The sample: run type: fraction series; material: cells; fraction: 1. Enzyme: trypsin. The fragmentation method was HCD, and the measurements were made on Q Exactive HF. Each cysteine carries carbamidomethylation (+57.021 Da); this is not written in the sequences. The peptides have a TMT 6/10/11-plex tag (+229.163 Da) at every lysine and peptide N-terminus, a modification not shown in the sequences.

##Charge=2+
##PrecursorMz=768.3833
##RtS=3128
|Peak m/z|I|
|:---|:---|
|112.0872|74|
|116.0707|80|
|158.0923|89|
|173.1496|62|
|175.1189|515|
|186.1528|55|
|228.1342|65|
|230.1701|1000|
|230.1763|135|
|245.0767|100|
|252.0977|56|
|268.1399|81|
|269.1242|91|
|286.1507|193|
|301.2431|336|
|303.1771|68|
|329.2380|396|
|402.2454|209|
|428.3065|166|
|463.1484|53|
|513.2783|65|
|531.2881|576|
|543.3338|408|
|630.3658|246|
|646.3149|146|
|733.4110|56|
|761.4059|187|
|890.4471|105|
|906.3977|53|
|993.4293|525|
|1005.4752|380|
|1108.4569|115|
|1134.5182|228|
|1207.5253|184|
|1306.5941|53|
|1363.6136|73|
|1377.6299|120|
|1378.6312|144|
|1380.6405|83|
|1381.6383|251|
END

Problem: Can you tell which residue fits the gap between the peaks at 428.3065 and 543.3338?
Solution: The difference is 115.0273, which corresponds to aspartate (D), residue mass 115.0269.

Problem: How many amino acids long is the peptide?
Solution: 11 amino acid residues.

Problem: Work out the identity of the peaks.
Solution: 175.1189 y1, 303.1771 y2, 402.2454 y3, 531.2881 y4, 646.3149 y5, 906.3977 y7, 993.4293 y8, 1108.4569 y9, 1207.5253 y10, 329.2380 b1, 428.3065 b2, 543.3338 b3, 630.3658 b4, 761.4059 b5, 890.4471 b6, 1005.4752 b7, 1134.5182 b8, 158.0923 y1-NH3, 286.1507 y2-NH3, 513.2783 y4-H2O, 301.2431 a1, 733.4110 a5, 228.1342 internal-VQ, 245.0767 internal-ED, 463.1484 internal-DSME, 112.0872 imm R-NH3, 230.1701 tag ion

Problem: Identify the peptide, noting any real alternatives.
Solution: VVDSMEDEVQR
Estimated confidence: 0.99
Other possibilities: nothing close

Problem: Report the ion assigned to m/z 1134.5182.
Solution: m/z 1134.5182, ion b8, the first 8 residues (VVDSMEDE), charge 1+.